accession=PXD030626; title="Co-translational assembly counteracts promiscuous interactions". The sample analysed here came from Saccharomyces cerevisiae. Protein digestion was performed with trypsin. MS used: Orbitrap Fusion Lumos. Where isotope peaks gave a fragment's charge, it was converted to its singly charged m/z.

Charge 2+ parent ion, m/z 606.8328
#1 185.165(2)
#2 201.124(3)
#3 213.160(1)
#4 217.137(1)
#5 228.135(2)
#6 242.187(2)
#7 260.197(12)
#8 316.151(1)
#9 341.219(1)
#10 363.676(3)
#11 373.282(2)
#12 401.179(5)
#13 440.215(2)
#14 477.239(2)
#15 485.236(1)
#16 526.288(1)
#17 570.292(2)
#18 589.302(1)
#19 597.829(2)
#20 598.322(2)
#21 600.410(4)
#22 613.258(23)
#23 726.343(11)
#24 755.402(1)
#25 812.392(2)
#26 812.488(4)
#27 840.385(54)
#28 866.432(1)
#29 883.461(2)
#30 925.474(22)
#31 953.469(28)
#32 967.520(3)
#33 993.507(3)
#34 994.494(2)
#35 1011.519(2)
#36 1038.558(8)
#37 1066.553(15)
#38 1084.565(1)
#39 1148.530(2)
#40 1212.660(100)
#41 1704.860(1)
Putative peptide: RS(+27.99)EPDLNILK [0.50]; alternatively (+27.99)-RSEPDLNILK [0.20]
Same sequence; the site is what is uncertain.
Measured neutral mass: 1211.651 Da
Peaks accounted for, assuming the first: LN internal 228.135; y2-H2O 242.187; y2 260.197; LNI internal 341.219; b6^2 363.676; y3 373.282; b3 401.179; PDLN internal 440.215; b8^2 477.239; p-H2O^2 597.829; p-NH3^2 598.322; y5 600.410; b5 613.258; b6 726.343; a7 812.392; y7 812.488; b7 840.385; a8 925.474; b8 953.469; y9-H2O 1038.558; b9 1066.553; p 1212.660